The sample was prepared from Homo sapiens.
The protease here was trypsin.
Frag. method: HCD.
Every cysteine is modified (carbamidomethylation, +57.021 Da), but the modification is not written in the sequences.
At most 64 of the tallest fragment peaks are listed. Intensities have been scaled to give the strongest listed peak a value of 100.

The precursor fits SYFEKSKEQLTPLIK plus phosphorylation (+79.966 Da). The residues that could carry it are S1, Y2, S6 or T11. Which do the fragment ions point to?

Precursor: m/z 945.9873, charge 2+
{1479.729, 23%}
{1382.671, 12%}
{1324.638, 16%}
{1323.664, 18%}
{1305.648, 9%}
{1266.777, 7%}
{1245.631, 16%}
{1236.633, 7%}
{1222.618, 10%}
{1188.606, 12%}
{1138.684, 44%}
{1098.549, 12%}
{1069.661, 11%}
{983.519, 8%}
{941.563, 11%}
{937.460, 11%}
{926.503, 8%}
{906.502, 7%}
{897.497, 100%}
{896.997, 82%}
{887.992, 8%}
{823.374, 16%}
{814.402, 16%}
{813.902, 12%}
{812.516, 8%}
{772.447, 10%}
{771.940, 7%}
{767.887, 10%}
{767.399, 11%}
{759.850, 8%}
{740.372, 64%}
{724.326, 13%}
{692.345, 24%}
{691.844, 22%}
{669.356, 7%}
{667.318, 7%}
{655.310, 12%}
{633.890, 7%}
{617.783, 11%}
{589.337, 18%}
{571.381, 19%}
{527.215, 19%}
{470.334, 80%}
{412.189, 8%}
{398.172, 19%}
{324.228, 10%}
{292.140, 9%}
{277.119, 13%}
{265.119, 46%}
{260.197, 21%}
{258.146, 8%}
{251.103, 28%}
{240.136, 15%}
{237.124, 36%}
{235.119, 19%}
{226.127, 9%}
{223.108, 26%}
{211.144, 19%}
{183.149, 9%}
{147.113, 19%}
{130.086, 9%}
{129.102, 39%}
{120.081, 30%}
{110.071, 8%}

The modification must be on S6, not on Y2, to fit b(2) at 251.103, b(3) at 398.172 and b(4) at 527.215. ion(s): b(2) at 251.103, b(3) at 398.172 and b(4) at 527.215 | fits: S6 | does not fit: S1. When tested against y(5) at 571.381, y(8) at 941.563 and y(9) at 1069.661, the placement at S6 holds and the placement at T11 does not. Answer: S6 (SYFEKS(+79.97)KEQLTPLIK).

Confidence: 99%
Fragment ions:
* 147.113 = y(1)
* 260.197 = y(2)
* 470.334 = y(4)
* 571.381 = y(5)
* 941.563 = y(8)
* 1069.661 = y(9)
* 251.103 = b(2)
* 398.172 = b(3)
* 527.215 = b(4)
* 655.310 = b(5)
* 759.850 = b(12)++
* 129.102 = y(1)-H2O
* 130.086 = y(1)-NH3
* 1138.684 = y(10)-H3PO4
* 1266.777 = y(11)-H3PO4
* 633.890 = y(11)-H3PO4++
* 724.326 = b(6)-H3PO4
* 1222.618 = b(10)-H3PO4
* 1323.664 = b(11)-H3PO4
* 767.399 = b(13)-H3PO4++
* 223.108 = a(2)
* 896.997 = p-H3PO4++
* 183.149 = int(PL-CO)
* 211.144 = int(PL)
* 240.136 = int(EK-H2O)
* 258.146 = int(EK)
* 277.119 = int(FE)
* 324.228 = int(PLI)
* 120.081 = immonium F
* 897.497 = p-H3PO4++ M+1